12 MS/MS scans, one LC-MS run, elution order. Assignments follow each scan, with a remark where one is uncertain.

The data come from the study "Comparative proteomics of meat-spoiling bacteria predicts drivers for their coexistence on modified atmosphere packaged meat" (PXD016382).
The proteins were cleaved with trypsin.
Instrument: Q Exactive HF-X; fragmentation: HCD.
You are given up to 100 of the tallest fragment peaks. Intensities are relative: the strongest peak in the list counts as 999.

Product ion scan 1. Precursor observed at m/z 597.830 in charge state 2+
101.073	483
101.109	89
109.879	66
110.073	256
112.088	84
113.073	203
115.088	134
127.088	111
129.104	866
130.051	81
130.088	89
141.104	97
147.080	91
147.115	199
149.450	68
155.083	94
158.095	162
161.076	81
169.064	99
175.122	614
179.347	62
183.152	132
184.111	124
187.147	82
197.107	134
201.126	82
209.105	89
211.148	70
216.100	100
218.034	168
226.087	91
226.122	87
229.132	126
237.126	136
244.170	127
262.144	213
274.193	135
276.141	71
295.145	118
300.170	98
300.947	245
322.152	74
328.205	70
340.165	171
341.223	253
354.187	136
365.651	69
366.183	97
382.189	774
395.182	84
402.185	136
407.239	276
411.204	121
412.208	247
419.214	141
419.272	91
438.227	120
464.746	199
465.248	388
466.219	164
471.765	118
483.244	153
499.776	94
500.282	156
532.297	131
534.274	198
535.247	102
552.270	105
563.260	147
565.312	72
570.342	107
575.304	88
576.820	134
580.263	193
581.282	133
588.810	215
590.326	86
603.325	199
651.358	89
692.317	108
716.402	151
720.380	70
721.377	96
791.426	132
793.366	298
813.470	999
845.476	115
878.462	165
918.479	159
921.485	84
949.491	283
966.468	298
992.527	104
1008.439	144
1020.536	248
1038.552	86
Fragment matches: 175.122 y1 +R; 532.297 y5; 603.325 y6 +A; 813.470 y8 +PL; 407.239 y8²⁺; 169.064 b2 +AN[Ammonia-loss]; 226.087 b3 +G; 382.189 b4 +R; 878.462 b9; 949.491 b10 +A; 1020.536 b11 +A; 158.095 y1-NH3; 229.132 y2-NH3; 300.170 y3-NH3; 575.304 b6-NH3; 101.073 immonium Q; 112.088 immonium R-NH3
Top candidate: AN[Ammonia-loss]GRPLASQAAR
Chance of being right: 0.70
Neutral mass: 1193.645 Da

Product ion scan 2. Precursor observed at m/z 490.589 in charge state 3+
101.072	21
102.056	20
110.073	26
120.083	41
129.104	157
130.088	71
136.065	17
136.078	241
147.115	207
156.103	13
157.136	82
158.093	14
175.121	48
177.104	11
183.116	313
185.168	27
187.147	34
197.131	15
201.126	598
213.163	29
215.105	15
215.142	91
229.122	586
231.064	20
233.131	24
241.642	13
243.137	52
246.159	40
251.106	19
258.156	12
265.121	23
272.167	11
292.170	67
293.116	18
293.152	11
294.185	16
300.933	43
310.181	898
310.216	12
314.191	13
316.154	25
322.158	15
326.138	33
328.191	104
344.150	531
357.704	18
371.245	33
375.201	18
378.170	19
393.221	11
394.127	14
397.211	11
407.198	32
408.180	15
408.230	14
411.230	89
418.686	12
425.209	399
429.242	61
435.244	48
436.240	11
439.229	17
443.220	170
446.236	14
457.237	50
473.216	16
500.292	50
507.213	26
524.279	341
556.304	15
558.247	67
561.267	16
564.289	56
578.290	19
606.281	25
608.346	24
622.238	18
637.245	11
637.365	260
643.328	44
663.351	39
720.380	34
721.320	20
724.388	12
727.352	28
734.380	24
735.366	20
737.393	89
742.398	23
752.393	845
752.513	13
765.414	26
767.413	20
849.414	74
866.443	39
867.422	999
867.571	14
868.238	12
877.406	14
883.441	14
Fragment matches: 175.121 y1 +R; 322.158 y2 +M[Oxidation]; 435.244 y3 +I; 564.289 y4 +E; 727.352 y5 +Y; 883.441 y7 +GV; 473.216 b4; 643.328 b6 +LG; 742.398 b7 +V; 158.093 y1-NH3; 371.245 y3-CH4SO; 500.292 y4-CH4SO; 663.351 y5-CH4SO; 724.388 b7-H2O; 102.056 immonium E; 110.073 immonium H; 120.083 immonium F; 136.078 immonium Y
Top candidate: FTHSLGVYEIM[Oxidation]R selected as M+1
Chance of being right: 0.90
Molecular formula: C66H101N17O19S | Backbone bonds with an ion: 8 of 11 | Organism: Brochothrix thermosphacta | Neutral mass: 1468.745 Da (M+1 peak)

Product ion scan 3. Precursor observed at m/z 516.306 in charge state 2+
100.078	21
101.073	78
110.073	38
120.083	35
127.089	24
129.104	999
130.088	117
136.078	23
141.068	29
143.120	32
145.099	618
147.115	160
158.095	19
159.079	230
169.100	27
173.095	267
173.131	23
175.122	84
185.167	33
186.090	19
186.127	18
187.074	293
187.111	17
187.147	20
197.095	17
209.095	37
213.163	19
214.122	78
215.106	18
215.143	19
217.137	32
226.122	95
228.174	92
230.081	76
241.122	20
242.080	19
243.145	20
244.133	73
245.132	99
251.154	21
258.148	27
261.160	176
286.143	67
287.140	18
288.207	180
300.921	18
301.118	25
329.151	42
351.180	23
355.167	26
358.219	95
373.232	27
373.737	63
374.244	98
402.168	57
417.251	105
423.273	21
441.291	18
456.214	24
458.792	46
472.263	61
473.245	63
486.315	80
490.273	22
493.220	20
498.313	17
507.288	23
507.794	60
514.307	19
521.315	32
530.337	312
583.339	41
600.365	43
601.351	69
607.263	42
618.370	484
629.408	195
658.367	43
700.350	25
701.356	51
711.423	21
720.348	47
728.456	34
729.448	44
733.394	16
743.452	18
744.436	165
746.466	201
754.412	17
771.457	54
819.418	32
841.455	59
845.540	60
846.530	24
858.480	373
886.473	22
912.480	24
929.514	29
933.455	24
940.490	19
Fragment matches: 147.115 y1 +K; 261.160 y2 +N; 374.244 y3 +L; 521.315 y4 +F; 618.370 y5 +P; 746.466 y6 +K; 373.737 y6²⁺; 845.540 y7 +V; 423.273 y7²⁺; 458.792 y8²⁺ +A; 187.074 b2 +DA; 286.143 b3 +V; 658.367 b6 +KPF; 771.457 b7 +L; 129.104 y1-H2O; 130.088 y1-NH3; 244.133 y2-NH3; 159.079 a2; 258.148 a3; 743.452 a7; 507.794 precursor-NH3²⁺; 358.219 internal PFL; 373.232 internal KPF; 472.263 internal PFLN; 486.315 internal KPFL; 120.083 immonium F
Top candidate: DAVKPFLNK
Chance of being right: 0.99
Molecular formula: C48H78N12O13 | Backbone bonds with an ion: 8 of 8 | Organism: Brochothrix thermosphacta | Neutral mass: 1030.597 Da

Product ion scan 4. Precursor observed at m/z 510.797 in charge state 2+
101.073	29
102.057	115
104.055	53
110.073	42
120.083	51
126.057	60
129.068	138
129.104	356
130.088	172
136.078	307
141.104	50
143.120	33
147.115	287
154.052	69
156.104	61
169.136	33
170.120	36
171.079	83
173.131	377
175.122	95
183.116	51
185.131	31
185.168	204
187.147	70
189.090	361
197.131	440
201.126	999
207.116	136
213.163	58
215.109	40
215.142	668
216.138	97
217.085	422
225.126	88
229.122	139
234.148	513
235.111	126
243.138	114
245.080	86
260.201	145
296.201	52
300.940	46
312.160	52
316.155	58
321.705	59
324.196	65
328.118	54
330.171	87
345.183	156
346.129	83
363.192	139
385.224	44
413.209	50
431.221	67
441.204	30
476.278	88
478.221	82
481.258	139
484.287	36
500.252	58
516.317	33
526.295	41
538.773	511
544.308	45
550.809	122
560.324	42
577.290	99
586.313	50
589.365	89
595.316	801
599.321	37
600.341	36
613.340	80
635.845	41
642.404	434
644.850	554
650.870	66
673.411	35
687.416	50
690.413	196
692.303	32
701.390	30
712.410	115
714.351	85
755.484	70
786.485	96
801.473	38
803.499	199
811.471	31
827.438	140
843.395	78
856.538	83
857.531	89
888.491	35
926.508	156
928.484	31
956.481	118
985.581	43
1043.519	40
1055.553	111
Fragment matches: 147.115 y1 +K; 260.201 y2 +I; 476.278 y4 +TD; 589.365 y5 +L; 690.413 y6 +T; 803.499 y7 +L; 217.085 b2 +SE; 330.171 b3 +L; 431.221 b4 +T; 544.308 b5 +L; 129.104 y1-H2O; 130.088 y1-NH3; 312.160 b3-H2O; 413.209 b4-H2O; 526.295 b5-H2O; 189.090 a2; 102.057 immonium E
Top candidate: SELTLTDIK selected as M+1
Chance of being right: 0.99
Molecular formula: C44H78N10O17 | Backbone bonds with an ion: 6 of 8 | Organism: Brochothrix thermosphacta | Neutral mass: 1019.579 Da (M+1 peak)

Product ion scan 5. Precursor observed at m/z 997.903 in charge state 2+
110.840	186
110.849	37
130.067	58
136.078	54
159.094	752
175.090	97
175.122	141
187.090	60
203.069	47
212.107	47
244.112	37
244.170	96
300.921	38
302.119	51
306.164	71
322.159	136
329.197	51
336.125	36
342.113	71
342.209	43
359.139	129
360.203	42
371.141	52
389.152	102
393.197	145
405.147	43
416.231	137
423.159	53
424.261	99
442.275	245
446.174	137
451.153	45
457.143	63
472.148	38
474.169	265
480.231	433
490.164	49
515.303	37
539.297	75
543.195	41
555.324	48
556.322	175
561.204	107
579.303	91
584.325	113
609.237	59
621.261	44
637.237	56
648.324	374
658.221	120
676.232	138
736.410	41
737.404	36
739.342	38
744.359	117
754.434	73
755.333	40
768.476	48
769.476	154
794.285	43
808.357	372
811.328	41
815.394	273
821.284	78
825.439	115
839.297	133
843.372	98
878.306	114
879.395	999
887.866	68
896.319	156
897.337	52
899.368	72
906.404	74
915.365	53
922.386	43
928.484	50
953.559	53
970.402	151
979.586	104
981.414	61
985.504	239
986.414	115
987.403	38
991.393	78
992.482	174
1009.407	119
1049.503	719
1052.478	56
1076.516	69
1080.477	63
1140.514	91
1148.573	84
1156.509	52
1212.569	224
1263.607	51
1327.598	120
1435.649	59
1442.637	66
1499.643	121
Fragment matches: none made
Top candidate: none found
Neutral mass: 1993.791 Da

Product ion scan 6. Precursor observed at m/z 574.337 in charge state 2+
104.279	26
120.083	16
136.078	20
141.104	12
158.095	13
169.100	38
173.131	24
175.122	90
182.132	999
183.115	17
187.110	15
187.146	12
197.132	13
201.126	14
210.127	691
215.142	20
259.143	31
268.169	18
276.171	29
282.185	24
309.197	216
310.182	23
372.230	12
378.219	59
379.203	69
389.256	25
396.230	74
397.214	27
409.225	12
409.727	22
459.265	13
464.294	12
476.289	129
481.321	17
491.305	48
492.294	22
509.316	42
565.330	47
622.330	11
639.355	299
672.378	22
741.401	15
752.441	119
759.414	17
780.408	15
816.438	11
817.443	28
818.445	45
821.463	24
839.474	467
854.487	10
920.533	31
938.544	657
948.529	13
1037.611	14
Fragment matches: none made
Top candidate: unassigned
Neutral mass: 1146.659 Da

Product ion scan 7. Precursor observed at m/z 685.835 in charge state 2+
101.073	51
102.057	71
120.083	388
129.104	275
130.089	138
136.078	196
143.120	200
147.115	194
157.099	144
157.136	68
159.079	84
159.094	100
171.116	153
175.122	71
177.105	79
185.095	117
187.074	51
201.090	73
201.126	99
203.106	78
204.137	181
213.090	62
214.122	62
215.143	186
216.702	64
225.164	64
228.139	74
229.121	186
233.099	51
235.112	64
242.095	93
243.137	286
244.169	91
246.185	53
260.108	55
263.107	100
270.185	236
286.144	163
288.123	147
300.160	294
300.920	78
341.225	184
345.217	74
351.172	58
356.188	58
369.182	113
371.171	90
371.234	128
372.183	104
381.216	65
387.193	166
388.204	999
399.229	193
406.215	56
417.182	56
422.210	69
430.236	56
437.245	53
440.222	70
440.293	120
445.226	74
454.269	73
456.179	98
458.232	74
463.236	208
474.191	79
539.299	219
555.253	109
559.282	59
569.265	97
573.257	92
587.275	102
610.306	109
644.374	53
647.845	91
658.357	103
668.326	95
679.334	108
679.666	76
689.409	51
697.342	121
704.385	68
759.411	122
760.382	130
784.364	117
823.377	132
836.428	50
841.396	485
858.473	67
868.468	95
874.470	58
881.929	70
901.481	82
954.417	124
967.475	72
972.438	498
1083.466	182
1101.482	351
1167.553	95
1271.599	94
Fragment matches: 147.115 y1 +K; 204.137 y2 +G; 406.215 y3 +W[Oxidation]; 463.236 y4 +G; 610.306 y5 +F; 697.342 y6 +S; 841.396 y8 +GS; 972.438 y9 +M; 1101.482 y10 +E; 1271.599 y12 +GI; 157.099 b2 +VG; 270.185 b3 +I; 399.229 b4 +E; 130.089 y1-NH3; 388.204 y3-H2O; 445.226 y4-H2O; 679.334 y6-H2O; 823.377 y8-H2O; 1083.466 y10-H2O; 381.216 b4-H2O; 129.104 a2; 371.234 a4; 300.160 internal GIE; 102.057 immonium E; 120.083 immonium F; 159.094 immonium W
Top candidate: VGIEMGSSFGW[Oxidation]GK
Chance of being right: 0.90
Molecular formula: C61H91N15O19S | Backbone bonds with an ion: 11 of 12 | Organism: Brochothrix thermosphacta | Neutral mass: 1369.655 Da

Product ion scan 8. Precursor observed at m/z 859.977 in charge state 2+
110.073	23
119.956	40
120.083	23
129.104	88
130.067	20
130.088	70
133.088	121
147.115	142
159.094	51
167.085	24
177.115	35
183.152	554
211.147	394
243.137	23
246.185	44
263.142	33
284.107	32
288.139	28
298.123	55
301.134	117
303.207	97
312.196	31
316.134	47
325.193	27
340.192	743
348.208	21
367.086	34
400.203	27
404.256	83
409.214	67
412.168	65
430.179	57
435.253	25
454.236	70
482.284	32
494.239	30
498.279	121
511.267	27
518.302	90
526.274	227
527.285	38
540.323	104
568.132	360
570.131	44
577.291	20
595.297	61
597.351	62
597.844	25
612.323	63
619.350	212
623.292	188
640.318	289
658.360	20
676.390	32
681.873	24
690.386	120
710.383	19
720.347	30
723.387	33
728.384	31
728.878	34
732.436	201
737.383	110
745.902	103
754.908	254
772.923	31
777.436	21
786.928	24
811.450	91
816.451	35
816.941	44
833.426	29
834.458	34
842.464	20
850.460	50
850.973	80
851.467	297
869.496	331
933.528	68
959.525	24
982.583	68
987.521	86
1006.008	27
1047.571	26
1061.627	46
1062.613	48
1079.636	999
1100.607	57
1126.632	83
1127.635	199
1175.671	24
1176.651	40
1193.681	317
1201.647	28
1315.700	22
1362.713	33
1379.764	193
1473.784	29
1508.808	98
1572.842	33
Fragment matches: 147.115 y1 +K; 246.185 y2 +V; 303.207 y3 +G; 404.256 y4 +T; 518.302 y5 +N; 619.350 y6 +T; 732.436 y7 +L; 869.496 y8 +H; 435.253 y8²⁺; 982.583 y9 +I; 1079.636 y10 +P; 540.323 y10²⁺; 1193.681 y11 +N; 1379.764 y12 +W; 690.386 y12²⁺; 1508.808 y13 +E; 754.908 y13²⁺; 811.450 y14²⁺ +I; 211.147 b2 +PI; 340.192 b3 +E; 526.274 b4 +W; 640.318 b5 +N; 850.460 b7 +PI; 987.521 b8 +H; 1100.607 b9 +L; 1201.647 b10 +T; 1315.700 b11 +N; 1473.784 b13 +TG; 737.383 b13²⁺; 1572.842 b14 +V; 786.928 b14²⁺; 129.104 y1-H2O; 130.088 y1-NH3; 1061.627 y10-H2O; 1062.613 y10-NH3; 1175.671 y11-H2O; 1176.651 y11-NH3; 681.873 y12-NH3²⁺; 745.902 y13-H2O²⁺; 623.292 b5-NH3; 720.347 b6-NH3; 833.426 b7-NH3; 728.384 b13-H2O²⁺; 728.878 b13-NH3²⁺; 183.152 a2; 312.196 a3; 498.279 a4; 612.323 a5; 959.525 a8; 850.973 precursor-H2O²⁺; 851.467 precursor-NH3²⁺; 243.137 internal IE; 288.139 internal EW-CO; 298.123 internal EW-H2O; 301.134 internal WN; 316.134 internal EW; 325.193 internal NPI; 348.208 internal PIH; 412.168 internal EWN-H2O; 430.179 internal EWN; 676.390 internal PIHLTN; 110.073 immonium H; 159.094 immonium W
Top candidate: PIEWNPIHLTNTGVK
Chance of being right: 0.99
Molecular formula: C79H123N21O22 | Backbone bonds with an ion: 14 of 14 | Organism: Brochothrix thermosphacta | Neutral mass: 1717.939 Da

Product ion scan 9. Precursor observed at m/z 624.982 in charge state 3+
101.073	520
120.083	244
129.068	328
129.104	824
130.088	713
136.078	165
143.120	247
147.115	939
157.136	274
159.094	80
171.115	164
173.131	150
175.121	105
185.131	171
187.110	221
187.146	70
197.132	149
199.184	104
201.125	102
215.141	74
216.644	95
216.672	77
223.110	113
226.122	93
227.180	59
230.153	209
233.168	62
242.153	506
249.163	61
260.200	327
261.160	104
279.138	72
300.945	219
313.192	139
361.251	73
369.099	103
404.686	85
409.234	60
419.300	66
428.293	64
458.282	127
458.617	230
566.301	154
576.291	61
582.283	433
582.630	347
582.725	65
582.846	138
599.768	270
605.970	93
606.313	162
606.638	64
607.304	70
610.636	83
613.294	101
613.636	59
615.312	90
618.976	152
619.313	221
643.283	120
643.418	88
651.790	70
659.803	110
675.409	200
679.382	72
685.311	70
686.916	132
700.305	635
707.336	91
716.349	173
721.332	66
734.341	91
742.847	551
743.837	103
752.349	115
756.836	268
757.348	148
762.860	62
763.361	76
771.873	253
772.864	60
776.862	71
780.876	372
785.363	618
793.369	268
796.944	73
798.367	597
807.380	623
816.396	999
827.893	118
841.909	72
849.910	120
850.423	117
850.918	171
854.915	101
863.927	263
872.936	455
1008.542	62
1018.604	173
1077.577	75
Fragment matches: 147.115 y1 +K; 260.200 y2 +I; 361.251 y3 +T; 675.409 y6 +SNL; 659.803 y11²⁺; 716.349 y12²⁺ +L; 780.876 y13²⁺ +E; 816.396 y14²⁺ +A; 872.936 y15²⁺ +L; 605.970 y16³⁺ +A; 129.068 b2 +GA; 242.153 b3 +L; 313.192 b4 +A; 129.104 y1-H2O; 130.088 y1-NH3; 707.336 y12-H2O²⁺; 771.873 y13-H2O²⁺; 807.380 y14-H2O²⁺; 863.927 y15-H2O²⁺; 101.073 a2; 618.976 precursor-H2O³⁺; 619.313 precursor-NH3³⁺; 120.083 immonium F
Top candidate: GALAELTNQFDSNLTIK with a calcium ion in place of two protons (+37.947 Da) (unlocalised)
Chance of being right: 0.90
Organism: Brochothrix thermosphacta | Neutral mass: 1871.924 Da

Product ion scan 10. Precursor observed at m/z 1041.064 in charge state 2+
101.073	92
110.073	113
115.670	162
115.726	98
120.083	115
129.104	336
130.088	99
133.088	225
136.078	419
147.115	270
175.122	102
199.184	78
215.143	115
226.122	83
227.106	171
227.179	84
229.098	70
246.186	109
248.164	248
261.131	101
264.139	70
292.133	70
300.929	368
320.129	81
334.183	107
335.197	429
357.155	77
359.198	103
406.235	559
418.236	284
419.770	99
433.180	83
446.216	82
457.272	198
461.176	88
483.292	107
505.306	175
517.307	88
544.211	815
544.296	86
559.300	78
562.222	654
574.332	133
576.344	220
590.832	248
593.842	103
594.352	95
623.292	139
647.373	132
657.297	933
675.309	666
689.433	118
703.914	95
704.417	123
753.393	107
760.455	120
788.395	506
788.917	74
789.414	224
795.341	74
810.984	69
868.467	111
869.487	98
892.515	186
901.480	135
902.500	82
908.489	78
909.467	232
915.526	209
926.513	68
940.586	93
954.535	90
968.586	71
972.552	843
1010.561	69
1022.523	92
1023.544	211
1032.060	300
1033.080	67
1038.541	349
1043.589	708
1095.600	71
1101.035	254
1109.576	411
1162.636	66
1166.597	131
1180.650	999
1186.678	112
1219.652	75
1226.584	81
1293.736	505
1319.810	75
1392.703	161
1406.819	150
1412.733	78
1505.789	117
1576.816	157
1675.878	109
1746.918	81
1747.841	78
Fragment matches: 147.115 y1 +K; 248.164 y2 +T; 335.197 y3 +S; 406.235 y4 +A; 505.306 y5 +V; 576.344 y6 +A; 689.433 y7 +I; 915.526 y9 +PE; 972.552 y10 +G; 1043.589 y11 +A; 1180.650 y12 +H; 590.832 y12²⁺; 1293.736 y13 +L; 647.373 y13²⁺; 1406.819 y14 +L; 703.914 y14²⁺; 760.455 y15²⁺ +L; 810.984 y16²⁺ +T; 892.515 y17²⁺ +Y; 461.176 b4; 562.222 b5 +T; 675.309 b6 +L; 788.395 b7 +L; 901.480 b8 +L; 1038.541 b9 +H; 1109.576 b10 +A; 1166.597 b11 +G; 1392.703 b13 +PE; 1505.789 b14 +I; 753.393 b14²⁺; 1576.816 b15 +A; 788.917 b15²⁺; 1746.918 b17 +VA; 129.104 y1-H2O; 130.088 y1-NH3; 954.535 y10-H2O; 1162.636 y12-H2O; 544.211 b5-H2O; 657.297 b6-H2O; 908.489 b18-H2O²⁺; 433.180 a4; 1032.060 precursor-H2O²⁺; 199.184 internal LL-CO; 215.143 internal TL; 226.122 internal AGP; 227.106 internal PE; 227.179 internal LL; 359.198 internal VAST; 110.073 immonium H; 136.078 immonium Y; 704.417 y14²⁺ M+1
Top candidate: [Glu->pyro-Glu]-EADYTLLLHAGPEIAVASTK
Chance of being right: 0.75
Neutral mass: 2080.113 Da

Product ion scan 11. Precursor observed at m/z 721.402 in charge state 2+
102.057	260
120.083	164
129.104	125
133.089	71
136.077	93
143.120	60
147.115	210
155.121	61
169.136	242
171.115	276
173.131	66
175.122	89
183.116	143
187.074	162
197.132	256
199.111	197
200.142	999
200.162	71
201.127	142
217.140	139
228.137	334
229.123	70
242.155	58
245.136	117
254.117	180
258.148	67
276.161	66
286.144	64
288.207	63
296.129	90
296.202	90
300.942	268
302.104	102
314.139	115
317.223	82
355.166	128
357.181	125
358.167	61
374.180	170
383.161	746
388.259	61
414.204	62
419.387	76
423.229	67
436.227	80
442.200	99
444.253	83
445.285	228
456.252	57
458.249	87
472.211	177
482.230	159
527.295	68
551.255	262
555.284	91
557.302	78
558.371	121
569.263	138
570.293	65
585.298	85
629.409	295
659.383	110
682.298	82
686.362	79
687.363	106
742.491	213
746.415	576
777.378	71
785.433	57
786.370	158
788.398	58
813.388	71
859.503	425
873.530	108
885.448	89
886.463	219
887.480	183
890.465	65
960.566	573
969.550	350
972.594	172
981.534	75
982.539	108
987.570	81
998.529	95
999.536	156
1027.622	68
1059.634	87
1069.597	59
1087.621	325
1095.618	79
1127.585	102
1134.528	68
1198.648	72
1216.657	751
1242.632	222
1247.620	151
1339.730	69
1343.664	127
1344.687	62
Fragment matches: 147.115 y1 +K; 317.223 y3 +GL; 388.259 y4 +A; 445.285 y5 +G; 558.371 y6 +I; 629.409 y7 +A; 742.491 y8 +I; 873.530 y9 +M; 960.566 y10 +S; 1059.634 y11 +V; 254.117 b3 +VN[Ammonia-loss]G; 383.161 b4 +E; 482.230 b5 +V; 569.263 b6 +S; 813.388 b8 +MI; 129.104 y1-H2O; 551.255 b6-H2O; 682.298 b7-H2O; 355.166 a4; 242.155 internal AIG; 286.144 internal GEV; 102.057 immonium E
Top candidate: VN[Ammonia-loss]GEVSMIAIGAGLK
Chance of being right: 0.70
Neutral mass: 1440.789 Da

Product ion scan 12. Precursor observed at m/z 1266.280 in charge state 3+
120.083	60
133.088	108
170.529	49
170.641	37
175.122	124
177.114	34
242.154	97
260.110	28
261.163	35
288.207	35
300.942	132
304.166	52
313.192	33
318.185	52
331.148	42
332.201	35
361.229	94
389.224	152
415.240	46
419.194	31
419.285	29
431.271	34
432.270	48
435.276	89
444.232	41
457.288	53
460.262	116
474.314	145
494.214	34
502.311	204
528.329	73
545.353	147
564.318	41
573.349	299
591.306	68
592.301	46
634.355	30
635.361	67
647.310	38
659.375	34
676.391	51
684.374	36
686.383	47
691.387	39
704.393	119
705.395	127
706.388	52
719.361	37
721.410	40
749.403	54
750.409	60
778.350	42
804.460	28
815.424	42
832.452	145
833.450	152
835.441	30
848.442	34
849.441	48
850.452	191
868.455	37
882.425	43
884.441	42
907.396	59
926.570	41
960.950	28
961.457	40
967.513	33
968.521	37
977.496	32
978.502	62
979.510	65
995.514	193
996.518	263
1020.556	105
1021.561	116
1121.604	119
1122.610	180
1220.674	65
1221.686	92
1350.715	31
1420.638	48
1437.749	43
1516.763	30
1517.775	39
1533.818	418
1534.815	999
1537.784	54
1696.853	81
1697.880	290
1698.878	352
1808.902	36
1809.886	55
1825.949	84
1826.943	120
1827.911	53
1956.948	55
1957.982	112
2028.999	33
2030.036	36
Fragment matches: 175.122 y1 +R; 304.166 y2 +E; 419.194 y3 +D; 647.310 y5 +EV; 778.350 y6 +M; 907.396 y7 +E; 1420.638 y12; 960.950 b19²⁺; 961.457 b19²⁺ M+1
Top candidate: STLSSAVMGHPSYEVTSGEILLDGEDVLEMEVDER selected as M+2
Chance of being right: 0.60
Neutral mass: 3795.818 Da (M+2 peak)